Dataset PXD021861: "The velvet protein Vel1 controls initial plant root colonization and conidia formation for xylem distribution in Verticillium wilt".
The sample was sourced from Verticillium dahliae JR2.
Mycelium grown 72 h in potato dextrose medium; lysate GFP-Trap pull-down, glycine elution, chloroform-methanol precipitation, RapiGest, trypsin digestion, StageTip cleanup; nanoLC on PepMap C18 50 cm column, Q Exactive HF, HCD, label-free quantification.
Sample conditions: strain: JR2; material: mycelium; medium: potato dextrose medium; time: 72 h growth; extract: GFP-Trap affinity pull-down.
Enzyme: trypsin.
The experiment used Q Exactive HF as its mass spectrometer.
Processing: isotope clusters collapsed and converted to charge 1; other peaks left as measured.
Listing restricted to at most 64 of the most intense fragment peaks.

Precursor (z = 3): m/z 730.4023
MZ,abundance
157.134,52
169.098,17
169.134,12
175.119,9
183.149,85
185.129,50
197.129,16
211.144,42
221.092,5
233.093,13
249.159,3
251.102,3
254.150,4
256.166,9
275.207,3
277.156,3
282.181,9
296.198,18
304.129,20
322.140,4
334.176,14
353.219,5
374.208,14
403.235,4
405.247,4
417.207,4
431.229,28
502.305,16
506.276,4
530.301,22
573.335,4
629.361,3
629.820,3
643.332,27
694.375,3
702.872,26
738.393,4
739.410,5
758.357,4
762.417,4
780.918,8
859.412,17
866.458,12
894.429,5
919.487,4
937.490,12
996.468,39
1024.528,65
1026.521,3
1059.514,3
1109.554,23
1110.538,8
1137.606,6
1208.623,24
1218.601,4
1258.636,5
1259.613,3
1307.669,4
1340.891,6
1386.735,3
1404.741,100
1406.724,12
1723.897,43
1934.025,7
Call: AIAPIYGVPVVLHTDHC(cam)AKK
Conf.: 99%
Modifications: carbamidomethylation on C17; Elemental formula: C100H161N27O26S; Precursor mass error: +1.1 ppm; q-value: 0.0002; Organism: Verticillium dahliae; Neutral mass: 2188.185 Da; Order not fixed by the main ion series: A1-I2, G7-V8, C17-A18
Annotation: {"1404.74": "y12", "183.15": "internal PI-CO", "157.13": "a2", "185.13": "b2", "1723.90": "y15", "211.14": "internal PI", "996.47": "y8", "431.23": "internal PIYG", "643.33": "y5", "702.87": "y12^2", "1208.62": "y10", "1109.55": "y9", "530.30": "internal PIYGV", "296.20": "internal VPV", "169.10": "internal AP", "859.41": "y7", "197.13": "internal VP", "334.18": "internal IYG", "374.21": "internal PIY", "169.13": "internal VP-CO", "282.18": "internal IAP", "256.17": "b3", "780.92": "y14^2", "1934.03": "y17", "353.22": "b4", "221.09": "internal YG", "506.28": "y4", "1307.67": "y11", "758.36": "y6", "254.15": "internal GVP", "275.21": "y2", "1386.74": "y12-H2O", "249.16": "internal IY-CO", "277.16": "internal IY", "629.36": "b6"}